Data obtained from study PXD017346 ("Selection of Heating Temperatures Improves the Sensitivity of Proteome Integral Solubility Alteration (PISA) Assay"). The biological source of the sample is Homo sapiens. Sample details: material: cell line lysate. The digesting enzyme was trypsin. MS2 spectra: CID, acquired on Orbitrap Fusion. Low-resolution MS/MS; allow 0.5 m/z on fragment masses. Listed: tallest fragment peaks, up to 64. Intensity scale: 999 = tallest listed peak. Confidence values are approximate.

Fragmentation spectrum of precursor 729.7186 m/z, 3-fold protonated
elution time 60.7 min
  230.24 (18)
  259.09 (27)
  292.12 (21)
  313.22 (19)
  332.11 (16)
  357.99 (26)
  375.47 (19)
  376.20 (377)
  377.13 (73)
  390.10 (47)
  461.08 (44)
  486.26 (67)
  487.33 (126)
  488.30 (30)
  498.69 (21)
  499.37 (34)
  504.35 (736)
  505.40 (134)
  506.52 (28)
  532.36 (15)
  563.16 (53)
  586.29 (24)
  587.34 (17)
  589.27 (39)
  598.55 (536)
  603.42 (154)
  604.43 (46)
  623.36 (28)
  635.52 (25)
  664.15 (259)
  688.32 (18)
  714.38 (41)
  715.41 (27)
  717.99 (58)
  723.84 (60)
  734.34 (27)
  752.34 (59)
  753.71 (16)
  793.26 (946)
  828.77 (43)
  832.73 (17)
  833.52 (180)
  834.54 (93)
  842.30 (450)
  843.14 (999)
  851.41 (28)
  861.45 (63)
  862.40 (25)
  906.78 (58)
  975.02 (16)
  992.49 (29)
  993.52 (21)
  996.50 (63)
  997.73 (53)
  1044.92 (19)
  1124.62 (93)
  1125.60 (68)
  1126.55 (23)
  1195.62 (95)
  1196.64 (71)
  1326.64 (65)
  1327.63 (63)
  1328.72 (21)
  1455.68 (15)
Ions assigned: y(1)+ +K(tmt) at 376.20, y(2)+ +Q at 504.35, y(3)+ +V at 603.42, y(5)+ +EE at 861.45, y(6)+ +M at 992.49, b(4)+ at 734.34, b(6)+ +VY at 996.50, b(7)+ +Q at 1124.62, b(8)+ +A at 1195.62, b(8)++ at 598.55, b(9)+ +M at 1326.64, b(9)++ at 664.15, b(10)+ +E at 1455.68, b(11)++ +E at 793.26, b(12)++ +V at 842.30, y(2)-H2O+ at 486.26, y(2)-NH3+ at 487.33, y(3)-NH3+ at 586.29, y(4)-H2O+ at 714.38, b(8)-H2O++ at 589.27, b(5)+ or b(12)-H2O++ at 833.52, y(2)+ M+1 at 505.40, y(3)+ M+1 at 604.43, y(5)+ M+1 at 862.40, y(6)+ M+1 at 993.52, b(7)+ M+1 at 1125.60, b(8)+ M+1 at 1196.64, b(9)+ M+1 at 1327.63
Call: (tmt)-FEEVVYQAMEEVQK(tmt), secure, 99%
PTMs: a TMT 6/10/11-plex tag on the N-terminus and a TMT 6/10/11-plex tag on K14 | Calculated mass: 2186.1335 Da | Precursor error: +0.2 ppm | Backbone bonds with an ion: 9 of 13 | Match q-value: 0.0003 | Protein match: Transforming acidic coiled-coil-containing protein 3 (TACC3, Q9Y6A5) | Location: 679-692 | Protein's organism: Homo sapiens | Measured neutral mass: 2186.134 Da | Order not fixed by the main ion series: F1-V4, V5-Y6